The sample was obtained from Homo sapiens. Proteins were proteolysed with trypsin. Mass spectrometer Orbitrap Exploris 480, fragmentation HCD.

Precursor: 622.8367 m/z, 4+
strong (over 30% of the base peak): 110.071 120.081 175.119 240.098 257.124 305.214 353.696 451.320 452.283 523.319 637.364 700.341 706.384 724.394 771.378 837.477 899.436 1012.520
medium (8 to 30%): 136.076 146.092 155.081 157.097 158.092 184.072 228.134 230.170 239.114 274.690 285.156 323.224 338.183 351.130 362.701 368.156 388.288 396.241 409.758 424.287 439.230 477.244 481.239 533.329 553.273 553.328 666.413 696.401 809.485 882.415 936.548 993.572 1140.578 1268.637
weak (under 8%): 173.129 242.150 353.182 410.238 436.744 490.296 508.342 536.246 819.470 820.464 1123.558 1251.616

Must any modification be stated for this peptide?
Yes, this peptide has a TMTpro tag on the N-terminus.

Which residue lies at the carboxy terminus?
That is arginine (R).

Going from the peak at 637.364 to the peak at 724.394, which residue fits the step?
It works out to 87.030, which fits serine (S) (residue mass 87.032).

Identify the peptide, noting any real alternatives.
[+304.2071]-FANSLVGVQQQLQAFNTYR
Estimated confidence: secure, 99%
Lower-ranked matches: none found

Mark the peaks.
- 120.081: Imm-F
- 136.076: Imm-Y
- 157.097: int. VG
- 158.092: y1-NH3
- 175.119: y1
- 228.134: int. VQ
- 242.150: int. QL
- 257.124: int. QQ
- 285.156: int. GVQ
- 305.214: whole tag
- 338.183: y2
- 424.287: a1
- 439.230: y3
- 452.283: b1
- 523.319: b2
- 536.246: y4-NH3
- 553.273: y4
- 637.364: b3
- 696.401: a4
- 700.341: y5
- 706.384: b4-H2O
- 724.394: b4
- 771.378: y6
- 809.485: a5
- 819.470: b5-H2O
- 837.477: b5
- 882.415: y7-NH3
- 899.436: y7
- 936.548: b6
- 993.572: b7
- 1012.520: y8
- 1123.558: y9-NH3
- 1140.578: y9
- 1251.616: y10-NH3
- 1268.637: y10

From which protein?
Spectrin beta chain, non-erythrocytic 1 (SPTBN1, Q01082), residues 330 to 348.

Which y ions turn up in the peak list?
y1, y2, y3, y4, y5, y6, y7, y8, y9 and y10.

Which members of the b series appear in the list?
b1, b2, b3, b4, b5, b6 and b7.